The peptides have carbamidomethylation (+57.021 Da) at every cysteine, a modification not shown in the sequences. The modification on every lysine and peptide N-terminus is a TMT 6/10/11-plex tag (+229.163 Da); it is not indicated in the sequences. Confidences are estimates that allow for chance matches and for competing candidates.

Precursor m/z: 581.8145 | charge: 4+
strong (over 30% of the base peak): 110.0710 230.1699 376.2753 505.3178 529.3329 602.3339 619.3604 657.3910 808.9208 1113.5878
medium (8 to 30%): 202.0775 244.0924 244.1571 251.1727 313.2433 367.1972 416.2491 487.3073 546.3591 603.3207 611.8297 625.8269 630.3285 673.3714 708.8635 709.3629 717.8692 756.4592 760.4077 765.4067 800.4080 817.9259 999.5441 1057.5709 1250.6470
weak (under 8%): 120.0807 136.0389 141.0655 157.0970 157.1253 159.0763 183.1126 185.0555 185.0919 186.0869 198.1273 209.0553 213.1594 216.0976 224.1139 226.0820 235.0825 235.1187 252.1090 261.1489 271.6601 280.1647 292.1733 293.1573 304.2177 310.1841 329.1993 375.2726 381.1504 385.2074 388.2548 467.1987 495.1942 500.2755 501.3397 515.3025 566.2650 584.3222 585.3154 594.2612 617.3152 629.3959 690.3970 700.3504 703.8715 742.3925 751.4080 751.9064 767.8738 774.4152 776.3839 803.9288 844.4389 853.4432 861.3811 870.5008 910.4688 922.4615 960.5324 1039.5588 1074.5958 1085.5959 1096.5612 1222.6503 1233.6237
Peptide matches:
1) WLQVNENHPSLSANEK (prob. 0.99)
Formula: C97[13C]8H164N26[15N]2O31
Monoisotopic mass: 2323.2326 Da
Share of listed intensity explained: 76%
Cleavages seen: 14 of 15
Precursor neutral mass: 2323.229 Da
Labelled peaks: 110.0710 [imm(H)]; 141.0655 [int. SA-H2O]; 157.0970 [int. PS-CO]; 159.0763 [int. SA]; 185.0919 [int. PS]; 186.0869 [int. AN]; 216.0976 [int. NE-CO]; 224.1139 [int. NH-CO]; 226.0820 [int. NE-H2O]; 230.1699 [cleaved tag]; 235.1187 [int. HP]; 244.0924 [int. NE]; 244.1571 [y2-H2O++]; 252.1090 [int. NH]; 310.1841 [y3++]; 376.2753 [y1]; 381.1504 [int. ENH]; 385.2074 [int. PSLS]; 388.2548 [a1]; 416.2491 [b1]; 487.3073 [y2-H2O]; 495.1942 [int. NENH]; 501.3397 [a2]; 505.3178 [y2]; 529.3329 [b2]; 602.3339 [y3-NH3]; 617.3152 [b8-NH3++]; 619.3604 [y3]; 625.8269 [b8++]; 629.3959 [a3]; 657.3910 [b3]; 673.3714 [y4-NH3]; 690.3970 [y4]; 708.8635 [b10-H2O++]; 709.3629 [b10-NH3++]; 717.8692 [b10++]; 756.4592 [b4]; 760.4077 [y5-NH3]; 765.4067 [b11-H2O++]; 774.4152 [b11++]; 776.3839 [y12-NH3++]; 808.9208 [b12-H2O++]; 817.9259 [b12++]; 844.4389 [b13-H2O++]; 853.4432 [b13++]; 870.5008 [b5]; 910.4688 [b14++]; 999.5441 [b6]; 1057.5709 [y8-NH3]; 1074.5958 [y8]; 1085.5959 [a7]; 1096.5612 [b7-NH3]; 1113.5878 [b7]; 1222.6503 [a8]; 1233.6237 [b8-NH3]; 1250.6470 [b8]

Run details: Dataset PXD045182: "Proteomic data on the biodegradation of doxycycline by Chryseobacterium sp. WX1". The biological source of the sample is Chryseobacterium sp. P567. Sample conditions: strain: WX1; material: cells; time: 24 h; medium: doxycycline degradation medium. The sample was digested using trypsin. Tandem mass spectra were obtained on Orbitrap Exploris 480 by means of HCD fragmentation.